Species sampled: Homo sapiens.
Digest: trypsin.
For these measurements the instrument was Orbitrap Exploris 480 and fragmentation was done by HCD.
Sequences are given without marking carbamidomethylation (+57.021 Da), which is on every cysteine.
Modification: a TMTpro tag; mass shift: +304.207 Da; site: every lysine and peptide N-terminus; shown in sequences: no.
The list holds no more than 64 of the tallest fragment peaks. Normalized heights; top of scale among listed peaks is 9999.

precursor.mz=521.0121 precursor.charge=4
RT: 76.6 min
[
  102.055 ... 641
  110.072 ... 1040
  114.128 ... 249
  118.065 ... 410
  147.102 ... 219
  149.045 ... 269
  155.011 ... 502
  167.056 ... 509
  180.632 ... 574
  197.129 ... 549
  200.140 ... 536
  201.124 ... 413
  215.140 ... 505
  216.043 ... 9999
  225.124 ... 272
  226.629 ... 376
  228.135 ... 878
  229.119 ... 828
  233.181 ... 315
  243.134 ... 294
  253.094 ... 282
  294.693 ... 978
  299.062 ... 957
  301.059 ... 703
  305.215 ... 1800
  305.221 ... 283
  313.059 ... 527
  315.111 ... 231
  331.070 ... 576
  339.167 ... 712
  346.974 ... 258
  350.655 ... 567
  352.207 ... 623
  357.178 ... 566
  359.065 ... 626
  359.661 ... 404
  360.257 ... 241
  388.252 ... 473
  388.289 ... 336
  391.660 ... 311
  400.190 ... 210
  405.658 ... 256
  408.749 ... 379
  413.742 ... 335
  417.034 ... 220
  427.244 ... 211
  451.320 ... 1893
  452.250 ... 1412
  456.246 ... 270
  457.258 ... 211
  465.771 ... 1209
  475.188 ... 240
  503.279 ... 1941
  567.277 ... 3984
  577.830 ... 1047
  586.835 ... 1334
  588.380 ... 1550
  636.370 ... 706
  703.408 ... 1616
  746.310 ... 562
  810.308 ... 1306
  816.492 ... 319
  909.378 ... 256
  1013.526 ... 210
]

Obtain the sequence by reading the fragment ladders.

Neutral mass 2080.019 Da (precursor m/z 521.0121, 4+).

In the y series, reading runs from the C-terminus and begins at water plus a proton (19.018):
y1 451.320: +432.302 = K(+304.21)
y2 588.380: +137.060 = H
y3 703.408: +115.028 = D
y4 816.492: +113.084 = L/I
Subtracting the last y ion from MH+: 1264.53 = a gap, left open

The b ladder begins at 1.007 (a proton) and is read from the N-terminus:
b1 452.250: +451.243 = M(+15.99) with the terminal +304.21
b2 567.277: +115.027 = D
b3 810.308: +243.031 = Y(+79.97)
b4 909.378: +99.070 = V

Given the precursor mass, the b ion at 909.378 and the y ion at 816.492 break bonds that are 356.16 apart: a gap, left open

These steps get as far as M[+15.9949]DY[+79.9663]V(356.16 Da)LDHK, leaving the gaps open. L = Leu or Ile.

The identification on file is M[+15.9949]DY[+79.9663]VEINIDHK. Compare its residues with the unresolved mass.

EIN weighs 356.170, for the gap of 356.16.
Peptide mass: 2080.020 Da (calculated).

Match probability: 99%
Identified fragments: 451.320 y1; 588.380 y2; 294.693 y2^2; 703.408 y3; 352.207 y3^2; 816.492 y4; 408.749 y4^2; 465.771 y5^2; 586.835 y7^2; 636.370 y8^2; 452.250 b1; 567.277 b2; 810.308 b3; 909.378 b4; 457.258 y5-NH3^2; 577.830 y7-H2O^2; 503.279 b2-CH4SO; 746.310 b3-CH4SO; 339.167 EIN-H2O internal; 357.178 EIN internal; 456.246 VEIN internal; 102.055 imm. E; 110.072 imm. H; 216.043 imm. Y(ph); 305.215 intact tag